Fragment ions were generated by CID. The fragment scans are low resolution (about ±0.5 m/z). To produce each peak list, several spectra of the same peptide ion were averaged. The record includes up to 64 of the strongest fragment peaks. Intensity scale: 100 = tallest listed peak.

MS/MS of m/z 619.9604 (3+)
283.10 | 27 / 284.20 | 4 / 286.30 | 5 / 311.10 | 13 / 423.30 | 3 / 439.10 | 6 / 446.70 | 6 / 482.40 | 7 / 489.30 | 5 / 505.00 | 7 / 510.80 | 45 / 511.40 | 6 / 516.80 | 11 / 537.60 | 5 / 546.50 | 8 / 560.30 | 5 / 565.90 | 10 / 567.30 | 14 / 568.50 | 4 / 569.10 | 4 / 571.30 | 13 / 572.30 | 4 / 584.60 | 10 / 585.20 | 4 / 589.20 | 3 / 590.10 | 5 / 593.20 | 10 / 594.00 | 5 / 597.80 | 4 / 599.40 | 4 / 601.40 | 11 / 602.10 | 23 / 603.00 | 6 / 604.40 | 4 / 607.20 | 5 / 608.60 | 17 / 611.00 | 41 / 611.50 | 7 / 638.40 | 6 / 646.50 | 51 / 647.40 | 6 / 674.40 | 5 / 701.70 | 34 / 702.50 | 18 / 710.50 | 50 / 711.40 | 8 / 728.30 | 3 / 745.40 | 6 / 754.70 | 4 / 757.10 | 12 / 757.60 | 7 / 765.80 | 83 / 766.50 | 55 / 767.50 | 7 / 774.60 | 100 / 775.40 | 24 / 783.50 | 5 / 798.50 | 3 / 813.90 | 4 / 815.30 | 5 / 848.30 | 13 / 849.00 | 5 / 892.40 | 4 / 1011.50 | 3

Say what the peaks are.
423.30 y3; 560.30 y4; 674.40 y5; 745.40 y6; 892.40 y7; 446.70 y7++; 482.40 y8++; 546.50 y9++; 611.00 y10++; 646.50 y11++; 710.50 y12++; 774.60 y13++; 516.80 y13+++; 848.30 y14++; 565.90 y14+++; 311.10 b2; 567.30 b4; 638.40 b5; 593.20 b10++; 283.10 a2

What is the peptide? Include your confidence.
YFQQAEQAFANHFTR
Match probability: 99%

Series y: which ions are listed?
y3, y4, y5, y6, y7, y8, y9, y10, y11, y12, y13 and y14.

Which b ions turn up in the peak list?
b2, b4, b5 and b10.

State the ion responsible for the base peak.
m/z 774.60: y13++, the last 13 residues (QQAEQAFANHFTR), charge 2+.

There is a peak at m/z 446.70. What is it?
mz=446.70; ion=y7++; description=the last 7 residues (FANHFTR), charge 2+